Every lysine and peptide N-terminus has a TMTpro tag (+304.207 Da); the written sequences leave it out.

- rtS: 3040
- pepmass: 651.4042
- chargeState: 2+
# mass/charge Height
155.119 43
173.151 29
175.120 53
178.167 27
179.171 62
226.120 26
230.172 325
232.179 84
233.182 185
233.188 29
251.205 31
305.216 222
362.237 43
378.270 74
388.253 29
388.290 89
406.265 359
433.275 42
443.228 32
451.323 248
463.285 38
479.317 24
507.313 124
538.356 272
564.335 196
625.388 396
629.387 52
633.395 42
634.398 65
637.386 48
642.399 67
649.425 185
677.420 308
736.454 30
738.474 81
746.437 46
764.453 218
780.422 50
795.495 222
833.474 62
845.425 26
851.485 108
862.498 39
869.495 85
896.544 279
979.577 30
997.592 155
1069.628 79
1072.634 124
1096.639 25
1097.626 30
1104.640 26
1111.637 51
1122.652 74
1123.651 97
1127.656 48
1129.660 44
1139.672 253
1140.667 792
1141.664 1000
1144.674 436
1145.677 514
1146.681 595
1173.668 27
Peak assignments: y1 +K 451.32; y2 +S 538.36; y3 +S 625.39; y4 +L 738.47; y5 +G 795.50; y6 +T 896.54; b1 +T 406.27; b2 +T 507.31; b3 +G 564.34; b4 +L 677.42; b5 +S 764.45; b6 +S 851.49; b5-H2O 746.44; b6-H2O 833.47; a1 378.27; a2 479.32; a4 649.43; a5 736.45; p-H2O 2+ 642.40; cleaved tag 305.22
Leading candidate: TTGLSSK (confident, 99%)
Modifications: only the fixed ones
Elemental formula: C44[13C]14H102N10[15N]4O18
Calculated mass: 1300.7848 Da
Protein match: Exocyst complex component 5 (Exoc5, Q3TPX4)
Species: Mus musculus

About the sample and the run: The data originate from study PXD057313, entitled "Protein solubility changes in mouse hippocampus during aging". The sample analysed here came from Mus musculus. Sample conditions: run type: fraction series; material: hippocampus; fraction: 6. Peptides were produced with trypsin as the protease. Recorded with HCD fragmentation (instrument: Orbitrap Exploris 480).